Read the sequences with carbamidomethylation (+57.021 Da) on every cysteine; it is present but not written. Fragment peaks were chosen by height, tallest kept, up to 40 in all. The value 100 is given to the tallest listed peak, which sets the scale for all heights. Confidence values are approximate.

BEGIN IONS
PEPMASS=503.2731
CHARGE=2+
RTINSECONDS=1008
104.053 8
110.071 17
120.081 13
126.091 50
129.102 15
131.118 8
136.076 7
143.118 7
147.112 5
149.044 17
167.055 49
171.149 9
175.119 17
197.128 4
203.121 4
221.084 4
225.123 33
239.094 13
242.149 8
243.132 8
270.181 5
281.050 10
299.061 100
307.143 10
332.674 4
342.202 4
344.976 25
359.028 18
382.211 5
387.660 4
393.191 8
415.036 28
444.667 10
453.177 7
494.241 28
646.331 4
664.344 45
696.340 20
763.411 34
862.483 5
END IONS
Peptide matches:
  [Acetyl]-TVVK[Acetyl]TSMR, probability 99%
Mods: acetylation on the N-terminus and acetylation on K4
Molecular formula: C42H76N12O14S
Theoretical neutral mass: 1004.5325 Da
Matched intensity: 39%
Bonds covered: 6 of 7
From protein: ABC transport system integral membrane protein (SCO3110, Q9F2P0)
Species: Streptomyces coelicolor
Neutral mass: 1004.532 Da
Residues the ladder does not order: S6-M7
Ion assignments:
immonium M 104.05
immonium K(ac)-17 126.09
immonium K(ac) 143.12
y_1 175.12
b_2-18 225.12
b_2 243.13
y_5(2+) 332.67
b_3 342.20
y_6(2+) 382.21
y_3 393.19
y_4 494.24
y_5-18 646.33
y_5 664.34
y_6 763.41
y_7 862.48

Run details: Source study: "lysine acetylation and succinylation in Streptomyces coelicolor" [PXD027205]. The sample analysed here came from Streptomyces coelicolor. The peptides come from proteins digested with trypsin. Instrument: Q Exactive HF-X; fragmentation: HCD.